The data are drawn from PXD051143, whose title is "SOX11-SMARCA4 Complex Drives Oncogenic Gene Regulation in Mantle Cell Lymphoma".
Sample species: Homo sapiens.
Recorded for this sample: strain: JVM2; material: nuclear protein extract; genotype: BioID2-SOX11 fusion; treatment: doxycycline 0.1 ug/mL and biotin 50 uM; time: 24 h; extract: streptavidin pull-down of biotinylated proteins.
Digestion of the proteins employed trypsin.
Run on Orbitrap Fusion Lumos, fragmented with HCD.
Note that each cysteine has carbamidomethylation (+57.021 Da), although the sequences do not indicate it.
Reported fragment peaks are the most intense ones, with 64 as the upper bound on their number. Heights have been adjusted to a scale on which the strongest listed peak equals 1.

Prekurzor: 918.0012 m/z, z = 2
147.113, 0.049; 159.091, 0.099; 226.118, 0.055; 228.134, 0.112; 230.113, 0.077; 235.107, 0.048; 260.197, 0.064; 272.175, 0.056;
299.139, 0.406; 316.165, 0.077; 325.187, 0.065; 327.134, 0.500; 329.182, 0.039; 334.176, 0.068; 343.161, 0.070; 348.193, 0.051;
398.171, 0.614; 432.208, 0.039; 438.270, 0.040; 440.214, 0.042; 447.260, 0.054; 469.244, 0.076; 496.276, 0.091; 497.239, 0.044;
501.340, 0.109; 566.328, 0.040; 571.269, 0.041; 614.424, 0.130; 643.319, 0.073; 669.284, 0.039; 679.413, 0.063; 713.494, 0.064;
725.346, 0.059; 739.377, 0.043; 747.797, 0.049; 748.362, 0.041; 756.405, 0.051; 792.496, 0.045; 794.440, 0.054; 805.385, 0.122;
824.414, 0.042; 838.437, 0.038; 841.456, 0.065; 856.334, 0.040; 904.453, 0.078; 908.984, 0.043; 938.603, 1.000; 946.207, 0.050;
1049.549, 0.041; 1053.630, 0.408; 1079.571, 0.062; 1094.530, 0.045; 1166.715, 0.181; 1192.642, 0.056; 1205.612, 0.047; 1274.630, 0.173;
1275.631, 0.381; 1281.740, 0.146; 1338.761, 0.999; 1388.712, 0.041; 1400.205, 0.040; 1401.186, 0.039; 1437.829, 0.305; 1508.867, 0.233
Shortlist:
  YYAVGDIDPQVIQLLK (near certain)
Calculated monoisotopic mass: 1833.9877 Da
Precursor error: +0.1 ppm
Matched intensity: 71%
Bond coverage: 12 of 15
Taxon: Homo sapiens
Precursor neutral mass: 1833.988 Da
Explained peaks: y1 (147.113); internal PQ (226.118); internal QV (228.134); internal YA (235.107); y2 (260.197); a2 (299.139); internal PQV (325.187); b2 (327.134); internal YAV (334.176); internal AVGD (343.161); b3 (398.171); internal PQVI (438.270); internal DPQV (440.214); a4 (469.244); b4 (497.239); y4 (501.340); internal PQVIQ (566.328); y5 (614.424); b6 (669.284); internal PQVIQL (679.413); y6 (713.494); y8 (938.603); y9 (1053.630); y10 (1166.715); y11 (1281.740); y12 (1338.761); y13 (1437.829); y14 (1508.867)